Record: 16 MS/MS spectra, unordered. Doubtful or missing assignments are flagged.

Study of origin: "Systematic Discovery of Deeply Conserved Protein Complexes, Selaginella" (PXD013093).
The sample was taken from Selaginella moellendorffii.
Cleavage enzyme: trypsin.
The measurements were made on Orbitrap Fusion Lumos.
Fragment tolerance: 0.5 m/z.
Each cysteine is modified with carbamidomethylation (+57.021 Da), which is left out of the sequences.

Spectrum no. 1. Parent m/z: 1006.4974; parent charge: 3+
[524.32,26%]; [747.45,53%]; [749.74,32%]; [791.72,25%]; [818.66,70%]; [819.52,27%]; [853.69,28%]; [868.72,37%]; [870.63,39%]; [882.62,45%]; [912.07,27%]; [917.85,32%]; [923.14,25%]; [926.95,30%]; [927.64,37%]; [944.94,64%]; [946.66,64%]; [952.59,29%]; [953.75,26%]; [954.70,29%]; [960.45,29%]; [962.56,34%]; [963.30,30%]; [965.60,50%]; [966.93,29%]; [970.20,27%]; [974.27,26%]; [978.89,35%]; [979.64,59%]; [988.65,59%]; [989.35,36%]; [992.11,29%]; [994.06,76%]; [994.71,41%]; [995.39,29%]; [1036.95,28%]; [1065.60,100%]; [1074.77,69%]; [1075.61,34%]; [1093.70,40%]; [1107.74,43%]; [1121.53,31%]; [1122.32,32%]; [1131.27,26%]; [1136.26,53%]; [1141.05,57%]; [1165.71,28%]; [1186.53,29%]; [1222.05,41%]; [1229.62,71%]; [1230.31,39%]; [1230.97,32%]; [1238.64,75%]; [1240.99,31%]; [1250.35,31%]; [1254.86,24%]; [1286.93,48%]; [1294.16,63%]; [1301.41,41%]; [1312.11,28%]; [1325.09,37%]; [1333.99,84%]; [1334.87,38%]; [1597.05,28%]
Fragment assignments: {"747.45": "y7", "818.66": "y8", "946.66": "y9", "1093.70": "y10", "870.63": "b9", "927.64": "b10", "926.95": "b18^2", "962.56": "b19^2", "524.32": "b6-18", "853.69": "b9-17", "1240.99": "b24-18^2", "1333.99": "b13 or b26-18^2", "819.52": "y8 isotope"}
Candidate: AANATISQLGQDYYVSVAAFQANNSVGTR picked at isotope +1, 80%

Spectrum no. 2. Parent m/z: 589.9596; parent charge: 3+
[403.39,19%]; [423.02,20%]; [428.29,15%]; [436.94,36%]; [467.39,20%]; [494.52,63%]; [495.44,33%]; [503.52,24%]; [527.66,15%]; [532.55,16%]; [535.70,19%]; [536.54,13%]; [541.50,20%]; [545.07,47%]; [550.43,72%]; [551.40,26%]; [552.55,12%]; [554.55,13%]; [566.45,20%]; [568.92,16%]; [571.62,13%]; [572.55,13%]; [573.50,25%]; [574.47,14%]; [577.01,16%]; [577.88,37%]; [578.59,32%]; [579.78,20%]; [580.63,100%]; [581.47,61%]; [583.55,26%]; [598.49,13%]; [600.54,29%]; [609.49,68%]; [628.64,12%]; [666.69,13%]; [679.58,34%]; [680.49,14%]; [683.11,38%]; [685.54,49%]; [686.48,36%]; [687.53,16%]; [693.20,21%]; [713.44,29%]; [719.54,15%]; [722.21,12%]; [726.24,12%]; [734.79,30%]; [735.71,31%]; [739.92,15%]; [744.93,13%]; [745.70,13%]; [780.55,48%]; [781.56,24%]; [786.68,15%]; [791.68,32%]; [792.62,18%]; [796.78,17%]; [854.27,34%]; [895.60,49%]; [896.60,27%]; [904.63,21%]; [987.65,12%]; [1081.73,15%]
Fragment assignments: {"403.39": "y3", "550.43": "y4", "679.58": "y5", "780.55": "y6", "895.60": "y7", "1081.73": "y8", "541.50": "y8^2", "666.69": "y10^2", "791.68": "y12^2", "573.50": "b5", "436.94": "b7^2", "987.65": "b8", "494.52": "b8^2", "545.07": "b9^2", "609.49": "b10^2", "683.11": "b11^2", "600.54": "b10-18^2", "551.40": "y4 isotope", "680.49": "y5 isotope", "781.56": "y6 isotope", "896.60": "y7 isotope"}
Candidate: ANLHHIWDTEFIDR picked at isotope +1, 99%
Mods: none
Elemental formula: C80H115N23O23
Bond coverage: 9 of 13

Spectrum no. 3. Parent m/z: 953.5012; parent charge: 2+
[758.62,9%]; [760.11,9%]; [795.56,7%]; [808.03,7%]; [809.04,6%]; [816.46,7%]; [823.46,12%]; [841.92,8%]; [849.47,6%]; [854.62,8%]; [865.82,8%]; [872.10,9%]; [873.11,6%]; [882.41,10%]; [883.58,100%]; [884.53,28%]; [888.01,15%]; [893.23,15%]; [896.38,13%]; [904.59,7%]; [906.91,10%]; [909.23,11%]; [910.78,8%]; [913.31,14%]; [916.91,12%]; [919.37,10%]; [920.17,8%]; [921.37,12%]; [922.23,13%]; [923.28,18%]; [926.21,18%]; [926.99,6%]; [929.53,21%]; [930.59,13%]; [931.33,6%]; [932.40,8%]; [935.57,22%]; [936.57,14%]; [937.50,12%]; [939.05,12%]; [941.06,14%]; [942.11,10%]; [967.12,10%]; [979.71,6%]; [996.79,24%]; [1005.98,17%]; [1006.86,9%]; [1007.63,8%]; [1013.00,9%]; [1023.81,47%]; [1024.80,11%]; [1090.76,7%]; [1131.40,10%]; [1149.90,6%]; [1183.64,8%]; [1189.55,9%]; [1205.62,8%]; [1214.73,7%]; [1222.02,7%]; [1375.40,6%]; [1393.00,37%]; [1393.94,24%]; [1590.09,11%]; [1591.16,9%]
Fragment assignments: no ion series assigned
Candidate: not identified

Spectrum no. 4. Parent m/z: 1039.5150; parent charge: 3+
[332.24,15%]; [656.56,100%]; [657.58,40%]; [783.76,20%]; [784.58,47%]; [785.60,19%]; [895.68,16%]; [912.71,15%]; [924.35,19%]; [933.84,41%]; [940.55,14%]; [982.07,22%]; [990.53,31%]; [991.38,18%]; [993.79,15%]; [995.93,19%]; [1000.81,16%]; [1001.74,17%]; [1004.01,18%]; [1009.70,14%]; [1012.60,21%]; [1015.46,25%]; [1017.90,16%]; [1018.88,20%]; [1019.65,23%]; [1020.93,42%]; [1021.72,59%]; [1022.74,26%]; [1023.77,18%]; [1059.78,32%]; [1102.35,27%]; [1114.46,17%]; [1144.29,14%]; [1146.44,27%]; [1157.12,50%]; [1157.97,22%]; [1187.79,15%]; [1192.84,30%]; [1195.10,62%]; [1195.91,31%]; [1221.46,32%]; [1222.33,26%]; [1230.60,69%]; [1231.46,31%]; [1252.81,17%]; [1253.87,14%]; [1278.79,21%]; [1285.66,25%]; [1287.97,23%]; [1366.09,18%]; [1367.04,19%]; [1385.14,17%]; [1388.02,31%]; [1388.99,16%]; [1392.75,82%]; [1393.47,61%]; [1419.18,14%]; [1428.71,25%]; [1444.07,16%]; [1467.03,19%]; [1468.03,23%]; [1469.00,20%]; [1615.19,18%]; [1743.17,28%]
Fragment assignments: {"332.24": "y3", "656.56": "y6", "784.58": "y8", "912.71": "y9", "1059.78": "y10", "1187.79": "y11", "1388.02": "y25^2", "1018.88": "b10", "1252.81": "b12", "1467.03": "b14", "1743.17": "b16", "1195.10": "b22^2", "1230.60": "b23^2", "1392.75": "b26^2", "895.68": "y9-17", "1000.81": "b10-18", "1001.74": "b10-17", "657.58": "y6 isotope", "785.60": "y8 isotope", "1253.87": "b12 isotope"}
Candidate: AGLVSLYQDASM(ox)LTFEGQ(deam)QFQGAPNIANK picked at isotope +1, 40% / AGLVSLYQ(deam)DASM(ox)LTFEGQQFQGAPNIANK picked at isotope +1, 30% / AGLVSLYQDASM(ox)LTFEGQQ(deam)FQGAPNIANK picked at isotope +1, 10% / AGLVSLYQDASM(ox)LTFEGQQFQGAPNIANK picked at isotope +2, 10%
Source protein: NTF2 domain-containing protein (SELMODRAFT_152345, D8R4W2)

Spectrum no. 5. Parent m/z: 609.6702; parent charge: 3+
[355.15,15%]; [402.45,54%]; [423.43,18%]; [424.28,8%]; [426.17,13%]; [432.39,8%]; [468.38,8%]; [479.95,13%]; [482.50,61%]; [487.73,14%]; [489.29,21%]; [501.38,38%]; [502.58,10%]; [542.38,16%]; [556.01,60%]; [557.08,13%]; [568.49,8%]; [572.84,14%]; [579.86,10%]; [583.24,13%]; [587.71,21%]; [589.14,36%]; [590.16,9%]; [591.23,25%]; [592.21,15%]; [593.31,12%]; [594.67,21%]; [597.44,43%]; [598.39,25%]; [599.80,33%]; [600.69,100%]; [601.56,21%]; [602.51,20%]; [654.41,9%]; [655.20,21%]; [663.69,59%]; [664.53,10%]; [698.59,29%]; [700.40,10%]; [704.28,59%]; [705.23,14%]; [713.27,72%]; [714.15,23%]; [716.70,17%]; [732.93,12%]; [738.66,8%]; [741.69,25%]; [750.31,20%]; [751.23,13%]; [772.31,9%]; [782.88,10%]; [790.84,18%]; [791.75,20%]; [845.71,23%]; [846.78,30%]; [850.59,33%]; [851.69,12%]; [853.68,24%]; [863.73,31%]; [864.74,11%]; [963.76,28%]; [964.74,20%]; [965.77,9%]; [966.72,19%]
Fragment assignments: {"402.45": "y4", "501.38": "y5", "716.70": "y7", "863.73": "y8", "432.39": "y8^2", "772.31": "y14^2", "850.59": "b8", "426.17": "b8^2", "963.76": "b9", "482.50": "b9^2", "556.01": "b10^2", "663.69": "b12^2", "713.27": "b13^2", "741.69": "b14^2", "698.59": "y7-18", "851.69": "b8 isotope", "864.74": "y8 isotope", "964.74": "b9 isotope"}
Candidate: GLLHSDQVLFNTVGVAR picked at isotope +1, 99%
Mods: none
Elemental formula: C81H132N24O24
Bond coverage: 7 of 16

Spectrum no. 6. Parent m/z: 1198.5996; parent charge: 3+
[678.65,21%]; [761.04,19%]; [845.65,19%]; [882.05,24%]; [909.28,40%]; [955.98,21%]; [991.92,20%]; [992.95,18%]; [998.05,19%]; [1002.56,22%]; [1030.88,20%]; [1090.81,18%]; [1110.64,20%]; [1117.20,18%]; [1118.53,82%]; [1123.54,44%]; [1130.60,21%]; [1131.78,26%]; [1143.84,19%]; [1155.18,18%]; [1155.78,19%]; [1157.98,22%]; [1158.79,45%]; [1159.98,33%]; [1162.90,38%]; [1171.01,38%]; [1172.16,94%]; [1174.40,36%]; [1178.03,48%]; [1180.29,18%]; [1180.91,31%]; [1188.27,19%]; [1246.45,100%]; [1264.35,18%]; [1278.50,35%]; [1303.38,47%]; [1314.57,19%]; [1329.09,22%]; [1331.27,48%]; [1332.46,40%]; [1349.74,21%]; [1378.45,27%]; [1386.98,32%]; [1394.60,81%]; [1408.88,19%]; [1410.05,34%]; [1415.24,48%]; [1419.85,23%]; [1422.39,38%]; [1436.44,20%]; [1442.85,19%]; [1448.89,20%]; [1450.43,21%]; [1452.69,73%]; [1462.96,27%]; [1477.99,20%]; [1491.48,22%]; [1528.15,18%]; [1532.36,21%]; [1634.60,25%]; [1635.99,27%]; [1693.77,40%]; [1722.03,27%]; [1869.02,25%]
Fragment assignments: no ion series assigned
Candidate: unknown

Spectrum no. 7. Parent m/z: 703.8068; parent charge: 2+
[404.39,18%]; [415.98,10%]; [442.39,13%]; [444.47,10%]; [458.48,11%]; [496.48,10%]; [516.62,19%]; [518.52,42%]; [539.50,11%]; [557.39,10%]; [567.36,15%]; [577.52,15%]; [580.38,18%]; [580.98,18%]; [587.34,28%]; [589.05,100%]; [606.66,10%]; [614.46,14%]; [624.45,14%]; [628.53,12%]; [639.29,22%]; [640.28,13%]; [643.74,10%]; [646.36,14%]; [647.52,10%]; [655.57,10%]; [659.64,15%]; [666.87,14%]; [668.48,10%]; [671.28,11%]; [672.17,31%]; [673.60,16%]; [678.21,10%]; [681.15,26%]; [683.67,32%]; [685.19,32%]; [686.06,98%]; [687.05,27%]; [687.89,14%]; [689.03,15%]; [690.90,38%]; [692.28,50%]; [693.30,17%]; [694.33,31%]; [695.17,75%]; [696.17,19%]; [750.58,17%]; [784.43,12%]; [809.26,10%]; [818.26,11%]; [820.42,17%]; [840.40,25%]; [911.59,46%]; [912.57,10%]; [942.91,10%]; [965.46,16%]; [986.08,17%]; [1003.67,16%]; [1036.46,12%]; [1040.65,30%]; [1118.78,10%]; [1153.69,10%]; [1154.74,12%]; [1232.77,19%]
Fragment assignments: {"404.39": "y3", "840.40": "y6", "911.59": "y7", "1040.65": "y8", "1153.69": "y9", "577.52": "y9^2", "496.48": "b5", "567.36": "b6", "1003.67": "b9", "1232.77": "b11", "695.17": "p-18^2", "912.57": "y7 isotope"}
Candidate: GPVLEAECM(ox)NN(deam)R, 50% / GPVLEAECM(ox)N(deam)NR, 45%

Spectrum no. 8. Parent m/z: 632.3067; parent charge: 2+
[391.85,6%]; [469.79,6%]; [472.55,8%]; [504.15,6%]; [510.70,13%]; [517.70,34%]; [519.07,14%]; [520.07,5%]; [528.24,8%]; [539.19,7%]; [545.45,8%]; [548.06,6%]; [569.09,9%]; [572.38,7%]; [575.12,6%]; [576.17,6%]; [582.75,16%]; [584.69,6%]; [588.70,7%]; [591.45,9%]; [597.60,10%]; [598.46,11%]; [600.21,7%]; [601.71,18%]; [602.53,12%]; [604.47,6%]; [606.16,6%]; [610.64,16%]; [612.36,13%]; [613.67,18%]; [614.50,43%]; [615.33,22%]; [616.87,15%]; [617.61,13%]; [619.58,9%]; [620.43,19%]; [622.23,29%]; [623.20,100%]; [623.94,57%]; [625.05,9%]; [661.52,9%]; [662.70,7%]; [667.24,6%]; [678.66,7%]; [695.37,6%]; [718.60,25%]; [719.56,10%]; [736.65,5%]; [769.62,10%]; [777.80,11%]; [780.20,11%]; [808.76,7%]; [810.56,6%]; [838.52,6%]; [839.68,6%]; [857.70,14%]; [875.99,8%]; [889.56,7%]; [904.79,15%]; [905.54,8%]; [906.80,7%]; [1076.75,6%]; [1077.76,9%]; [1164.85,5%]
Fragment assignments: {"604.47": "y5", "661.52": "y6", "718.60": "y7", "904.79": "y8", "510.70": "y9^2", "1076.75": "y10", "539.19": "y10^2", "582.75": "y11^2", "545.45": "b5", "889.56": "b9", "623.20": "p-18^2", "719.56": "y7 isotope"}
Candidate: VSGDWGGTENLK picked at isotope +1, 99%
Mods: none
Elemental formula: C54H83N15O20
Bond coverage: 8 of 11

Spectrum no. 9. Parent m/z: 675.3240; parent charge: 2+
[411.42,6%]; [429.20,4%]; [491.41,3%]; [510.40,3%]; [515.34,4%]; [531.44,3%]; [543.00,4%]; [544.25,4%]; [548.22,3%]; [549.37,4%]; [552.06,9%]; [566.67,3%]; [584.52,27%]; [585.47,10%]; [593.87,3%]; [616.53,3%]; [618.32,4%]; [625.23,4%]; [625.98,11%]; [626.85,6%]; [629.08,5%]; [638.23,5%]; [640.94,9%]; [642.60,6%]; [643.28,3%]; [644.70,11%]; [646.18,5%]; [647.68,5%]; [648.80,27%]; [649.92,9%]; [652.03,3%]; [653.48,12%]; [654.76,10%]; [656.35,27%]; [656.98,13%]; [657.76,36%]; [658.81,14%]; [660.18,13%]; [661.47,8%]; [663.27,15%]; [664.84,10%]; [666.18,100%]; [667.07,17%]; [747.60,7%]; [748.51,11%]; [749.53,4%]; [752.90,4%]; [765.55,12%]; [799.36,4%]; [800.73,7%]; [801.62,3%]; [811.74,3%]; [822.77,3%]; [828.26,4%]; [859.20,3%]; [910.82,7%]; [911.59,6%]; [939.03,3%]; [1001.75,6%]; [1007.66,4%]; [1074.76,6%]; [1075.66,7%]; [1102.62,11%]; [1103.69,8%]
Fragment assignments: {"584.52": "y5", "1001.75": "y9", "1102.62": "y10", "552.06": "y10^2", "549.37": "b5", "765.55": "b7", "1074.76": "b10", "653.48": "y6-18", "531.44": "b5-18", "661.47": "b6-17", "747.60": "b7-18", "748.51": "b7-17", "666.18": "p-18^2", "585.47": "y5 isotope", "749.53": "b7-17 isotope", "1103.69": "y10 isotope"}
Candidate: VFTSNESPPDQK picked at isotope +1, 98%
Mods: none
Elemental formula: C58H89N15O22
Bond coverage: 5 of 11
Source protein: TauD/TfdA-like domain-containing protein (SELMODRAFT_131940, D8RCF9)

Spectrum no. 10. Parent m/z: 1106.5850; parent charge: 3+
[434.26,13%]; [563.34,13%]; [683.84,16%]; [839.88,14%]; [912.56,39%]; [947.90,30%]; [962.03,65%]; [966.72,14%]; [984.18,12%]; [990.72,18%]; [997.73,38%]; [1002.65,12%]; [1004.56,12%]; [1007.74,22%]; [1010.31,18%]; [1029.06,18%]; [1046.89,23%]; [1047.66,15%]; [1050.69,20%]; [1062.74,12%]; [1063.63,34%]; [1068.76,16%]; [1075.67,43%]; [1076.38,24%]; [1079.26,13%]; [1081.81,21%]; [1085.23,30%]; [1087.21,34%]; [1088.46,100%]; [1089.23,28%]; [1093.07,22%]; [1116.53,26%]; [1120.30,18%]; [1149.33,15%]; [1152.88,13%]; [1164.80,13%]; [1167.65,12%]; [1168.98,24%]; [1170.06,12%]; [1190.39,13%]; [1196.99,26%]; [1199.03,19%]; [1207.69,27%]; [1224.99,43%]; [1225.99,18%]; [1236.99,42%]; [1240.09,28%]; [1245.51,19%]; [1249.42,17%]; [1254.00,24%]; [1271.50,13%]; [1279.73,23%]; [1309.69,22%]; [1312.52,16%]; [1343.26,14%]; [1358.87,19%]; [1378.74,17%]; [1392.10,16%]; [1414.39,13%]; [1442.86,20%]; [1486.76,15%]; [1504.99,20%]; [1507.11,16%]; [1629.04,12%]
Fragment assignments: {"434.26": "y4", "563.34": "y5", "1079.26": "y20^2", "1152.88": "y21^2", "947.90": "b17^2", "997.73": "b18^2", "1075.67": "b20^2", "1196.99": "b22^2", "1240.09": "b23^2", "1442.86": "b26^2", "1207.69": "y11-18"}
Candidate: VVEFQ(deam)VTPIM(ox)STYLVAVVVGELSYLEGTTR, 20% / VVEFQVTPIM(ox)STYLVAVVVGELSYLEGTTR picked at isotope +1, 10%

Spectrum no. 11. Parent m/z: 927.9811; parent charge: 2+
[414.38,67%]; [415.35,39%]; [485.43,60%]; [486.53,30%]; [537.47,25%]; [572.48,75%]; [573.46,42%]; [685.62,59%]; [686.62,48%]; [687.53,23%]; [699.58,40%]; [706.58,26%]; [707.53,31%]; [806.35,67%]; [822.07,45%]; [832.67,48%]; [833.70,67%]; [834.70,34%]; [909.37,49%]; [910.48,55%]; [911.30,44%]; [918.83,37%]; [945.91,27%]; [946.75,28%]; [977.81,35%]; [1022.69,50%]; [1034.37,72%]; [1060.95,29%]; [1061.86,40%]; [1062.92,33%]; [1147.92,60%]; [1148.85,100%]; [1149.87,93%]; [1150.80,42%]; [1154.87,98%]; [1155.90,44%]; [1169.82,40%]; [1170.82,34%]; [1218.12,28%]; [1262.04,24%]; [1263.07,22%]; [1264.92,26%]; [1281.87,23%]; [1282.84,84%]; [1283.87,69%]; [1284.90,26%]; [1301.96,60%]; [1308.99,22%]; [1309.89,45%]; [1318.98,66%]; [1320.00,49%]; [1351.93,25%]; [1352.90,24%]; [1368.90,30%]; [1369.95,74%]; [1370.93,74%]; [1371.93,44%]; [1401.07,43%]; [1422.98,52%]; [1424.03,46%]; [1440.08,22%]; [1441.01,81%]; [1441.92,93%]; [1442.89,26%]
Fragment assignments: {"414.38": "y4", "485.43": "y5", "572.48": "y6", "685.62": "y7", "832.67": "y8", "1147.92": "y11", "706.58": "b6", "1281.87": "b11", "1368.90": "b12"}
Candidate: GWYEGLSDIFLSAPVAK picked at isotope +2, 99%
Mods: none
Elemental formula: C88H129N19O25
Bond coverage: 6 of 16

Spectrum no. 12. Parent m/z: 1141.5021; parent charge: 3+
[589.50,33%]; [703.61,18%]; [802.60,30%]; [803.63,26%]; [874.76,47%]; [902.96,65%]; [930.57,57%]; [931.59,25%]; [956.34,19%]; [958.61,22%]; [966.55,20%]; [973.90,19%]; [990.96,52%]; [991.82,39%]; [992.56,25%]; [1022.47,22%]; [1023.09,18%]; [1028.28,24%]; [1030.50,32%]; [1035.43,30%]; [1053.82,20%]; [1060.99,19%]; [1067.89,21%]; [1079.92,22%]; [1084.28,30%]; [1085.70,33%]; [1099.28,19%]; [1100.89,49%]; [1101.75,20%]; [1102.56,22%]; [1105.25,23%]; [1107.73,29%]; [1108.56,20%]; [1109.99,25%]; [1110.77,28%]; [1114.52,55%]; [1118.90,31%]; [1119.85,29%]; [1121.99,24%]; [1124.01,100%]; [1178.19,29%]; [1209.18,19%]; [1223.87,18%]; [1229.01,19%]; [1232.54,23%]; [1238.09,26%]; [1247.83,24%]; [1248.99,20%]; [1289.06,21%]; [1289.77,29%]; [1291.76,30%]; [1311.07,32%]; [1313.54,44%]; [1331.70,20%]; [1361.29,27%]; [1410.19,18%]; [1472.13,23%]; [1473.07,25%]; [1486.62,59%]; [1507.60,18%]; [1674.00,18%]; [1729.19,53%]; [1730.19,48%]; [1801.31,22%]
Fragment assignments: {"589.50": "y5", "703.61": "y6", "802.60": "y7", "930.57": "y8", "1100.89": "y10", "1247.83": "y11", "1030.50": "y19^2", "1311.07": "y23^2 or b23^2", "931.59": "y8 isotope", "1101.75": "y10 isotope", "1248.99": "y11 isotope"}
Candidate: QGEDPLYSYYM(ox)TN(deam)GFGDGYFGIQVNSPTER, 60% / QGEDPLYSYYM(ox)TNGFGDGYFGIQVNSPTER picked at isotope +1, 10%

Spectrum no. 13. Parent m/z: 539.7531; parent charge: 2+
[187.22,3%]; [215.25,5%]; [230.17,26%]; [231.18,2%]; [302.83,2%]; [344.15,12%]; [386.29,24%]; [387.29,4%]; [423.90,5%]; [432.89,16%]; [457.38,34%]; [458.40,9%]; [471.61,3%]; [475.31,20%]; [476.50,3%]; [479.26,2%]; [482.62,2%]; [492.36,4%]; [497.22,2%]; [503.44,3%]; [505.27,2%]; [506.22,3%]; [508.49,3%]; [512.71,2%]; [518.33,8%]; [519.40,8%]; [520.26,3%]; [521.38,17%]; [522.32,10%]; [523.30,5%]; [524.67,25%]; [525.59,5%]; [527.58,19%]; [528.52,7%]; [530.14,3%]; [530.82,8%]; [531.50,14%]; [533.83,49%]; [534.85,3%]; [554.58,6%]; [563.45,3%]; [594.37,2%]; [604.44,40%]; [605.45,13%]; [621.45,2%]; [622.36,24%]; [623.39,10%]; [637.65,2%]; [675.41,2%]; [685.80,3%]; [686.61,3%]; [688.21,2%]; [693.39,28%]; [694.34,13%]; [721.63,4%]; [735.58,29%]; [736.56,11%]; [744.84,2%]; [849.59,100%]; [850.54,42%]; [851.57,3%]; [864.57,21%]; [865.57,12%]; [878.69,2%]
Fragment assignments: {"230.17": "y2", "386.29": "y3", "457.38": "y4", "604.44": "y5", "302.83": "y5^2", "735.58": "y6", "864.57": "y7", "432.89": "y7^2", "215.25": "b2", "344.15": "b3", "475.31": "b4", "622.36": "b5", "693.39": "b6", "849.59": "b7", "675.41": "b6-18", "187.22": "a2", "594.37": "a5", "530.82": "p-18^2", "387.29": "y3 isotope", "458.40": "y4 isotope", "476.50": "b4 isotope", "605.45": "y5 isotope", "623.39": "b5 isotope", "694.34": "b6 isotope", "736.56": "y6 isotope", "850.54": "b7 isotope", "865.57": "y7 isotope"}
Candidate: DVEMFARPN, 99%
Mods: none
Elemental formula: C46H71N13O15S
Error: +0.3 ppm
Bond coverage: 6 of 8
Source protein: Peroxidase (SELMODRAFT_269699, D8T504)

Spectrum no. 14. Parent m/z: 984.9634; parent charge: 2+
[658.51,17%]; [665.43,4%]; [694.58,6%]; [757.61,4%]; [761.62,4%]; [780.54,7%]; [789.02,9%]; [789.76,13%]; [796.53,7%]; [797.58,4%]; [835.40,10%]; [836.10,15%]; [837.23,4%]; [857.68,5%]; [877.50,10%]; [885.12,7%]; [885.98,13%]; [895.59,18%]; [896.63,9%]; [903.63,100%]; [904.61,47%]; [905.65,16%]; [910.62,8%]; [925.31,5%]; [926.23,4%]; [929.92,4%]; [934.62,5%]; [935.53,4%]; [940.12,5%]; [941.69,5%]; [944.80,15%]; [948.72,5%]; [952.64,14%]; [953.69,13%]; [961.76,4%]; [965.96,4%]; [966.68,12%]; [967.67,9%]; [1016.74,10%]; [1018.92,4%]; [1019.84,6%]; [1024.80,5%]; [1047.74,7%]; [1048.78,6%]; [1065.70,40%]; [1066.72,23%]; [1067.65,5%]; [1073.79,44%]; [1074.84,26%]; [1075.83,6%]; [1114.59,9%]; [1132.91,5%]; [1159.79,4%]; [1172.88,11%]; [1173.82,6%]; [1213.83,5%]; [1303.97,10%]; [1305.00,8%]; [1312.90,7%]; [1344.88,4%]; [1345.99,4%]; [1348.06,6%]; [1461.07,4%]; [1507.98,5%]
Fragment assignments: {"903.63": "y7", "1016.74": "y8", "1073.79": "y9", "1172.88": "y10", "1303.97": "y11", "665.43": "b6", "796.53": "b7", "895.59": "b8", "952.64": "b9", "1065.70": "b10", "877.50": "b8-18", "934.62": "b9-18", "1047.74": "b10-18", "797.58": "b7 isotope", "896.63": "b8 isotope", "904.61": "y7 isotope", "1066.72": "b10 isotope", "1074.84": "y9 isotope", "1173.82": "y10 isotope", "1305.00": "y11 isotope"}
Candidate: DSSFEVMVGIPNEM(ox)LQR picked at isotope +1, 65%

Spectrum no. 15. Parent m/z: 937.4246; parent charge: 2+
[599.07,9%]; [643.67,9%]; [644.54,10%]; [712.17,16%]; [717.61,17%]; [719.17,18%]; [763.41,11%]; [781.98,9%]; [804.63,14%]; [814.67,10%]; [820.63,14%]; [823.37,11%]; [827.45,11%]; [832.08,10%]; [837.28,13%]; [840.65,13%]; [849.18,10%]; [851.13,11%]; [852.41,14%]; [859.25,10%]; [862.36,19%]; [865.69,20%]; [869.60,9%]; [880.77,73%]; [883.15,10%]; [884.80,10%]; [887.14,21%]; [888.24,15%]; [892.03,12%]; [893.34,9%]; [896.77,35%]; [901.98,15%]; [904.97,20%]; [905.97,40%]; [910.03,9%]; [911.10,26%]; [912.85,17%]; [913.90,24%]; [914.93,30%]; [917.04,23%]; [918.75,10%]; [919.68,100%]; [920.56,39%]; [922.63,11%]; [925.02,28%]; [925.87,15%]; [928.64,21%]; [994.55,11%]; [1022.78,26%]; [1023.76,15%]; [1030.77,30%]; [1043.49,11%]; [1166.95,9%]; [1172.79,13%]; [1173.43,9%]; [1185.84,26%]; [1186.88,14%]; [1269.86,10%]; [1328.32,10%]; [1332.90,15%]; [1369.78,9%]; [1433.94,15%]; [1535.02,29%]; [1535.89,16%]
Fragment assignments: {"717.61": "y6", "804.63": "y7", "1022.78": "y8", "1185.84": "y9", "1332.90": "y10", "1433.94": "y11", "1535.02": "y12", "832.08": "y13^2", "880.77": "y14^2", "852.41": "b7", "928.64": "p-18^2", "1023.76": "y8 isotope", "1186.88": "y9 isotope", "1535.89": "y12 isotope"}
Candidate: NPQTTM(ox)YW(diox)SSVNLER, 90%
Mods: oxidation on M6 and dioxidation on W8
Elemental formula: C79H120N22O29S
Error: +1.8 ppm
Bond coverage: 9 of 14
Source protein: Uncharacterized protein (SELMODRAFT_428388, D8T2M9)

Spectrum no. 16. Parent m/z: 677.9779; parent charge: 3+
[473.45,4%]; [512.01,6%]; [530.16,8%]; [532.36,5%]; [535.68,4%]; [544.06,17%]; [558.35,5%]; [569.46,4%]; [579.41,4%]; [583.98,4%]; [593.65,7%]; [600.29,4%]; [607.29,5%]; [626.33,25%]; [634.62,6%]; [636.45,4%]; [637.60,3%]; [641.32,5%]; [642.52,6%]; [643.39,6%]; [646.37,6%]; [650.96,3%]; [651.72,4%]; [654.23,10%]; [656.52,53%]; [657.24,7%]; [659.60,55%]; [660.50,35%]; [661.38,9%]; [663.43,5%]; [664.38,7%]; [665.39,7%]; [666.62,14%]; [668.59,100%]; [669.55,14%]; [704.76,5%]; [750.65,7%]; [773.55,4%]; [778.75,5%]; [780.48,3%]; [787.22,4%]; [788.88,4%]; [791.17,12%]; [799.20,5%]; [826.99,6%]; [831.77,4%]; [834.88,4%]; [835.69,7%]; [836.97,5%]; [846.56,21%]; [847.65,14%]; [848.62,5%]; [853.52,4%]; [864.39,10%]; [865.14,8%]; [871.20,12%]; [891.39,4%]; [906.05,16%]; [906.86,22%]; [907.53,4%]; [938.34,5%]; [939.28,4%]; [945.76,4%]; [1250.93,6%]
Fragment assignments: {"532.36": "y4", "846.56": "y6", "791.17": "y12^2", "864.39": "y13^2", "544.06": "b9^2", "847.65": "y6 isotope"}
Candidate: GVM(ox)FHEMTHVWQWNGR picked at isotope +1, 75% / GVMFHEM(ox)THVWQWNGR picked at isotope +1, 20%